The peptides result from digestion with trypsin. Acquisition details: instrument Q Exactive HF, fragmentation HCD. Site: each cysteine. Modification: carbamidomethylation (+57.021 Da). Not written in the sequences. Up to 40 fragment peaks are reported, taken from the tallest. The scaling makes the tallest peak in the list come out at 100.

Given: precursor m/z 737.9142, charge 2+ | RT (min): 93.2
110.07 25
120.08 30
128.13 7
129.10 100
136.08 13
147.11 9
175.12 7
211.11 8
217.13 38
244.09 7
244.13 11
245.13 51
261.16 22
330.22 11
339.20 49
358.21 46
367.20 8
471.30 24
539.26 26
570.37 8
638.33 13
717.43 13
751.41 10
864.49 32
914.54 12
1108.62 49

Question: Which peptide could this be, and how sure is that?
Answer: (pyro)-QVGVPFIIVFMNK - high, 99%

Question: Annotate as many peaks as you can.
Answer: 129.10 -> y1-H2O+, 1108.62 -> y9+, 339.20 -> a4+, 358.21 -> int PFI, 120.08 -> immonium F, 539.26 -> y4+, 471.30 -> int PFII, 261.16 -> y2+, 717.43 -> int PFIIVF, 638.33 -> y5+, 244.13 -> y2-NH3+, 751.41 -> y6+, 147.11 -> y1+, 367.20 -> b4+, 211.11 -> b2+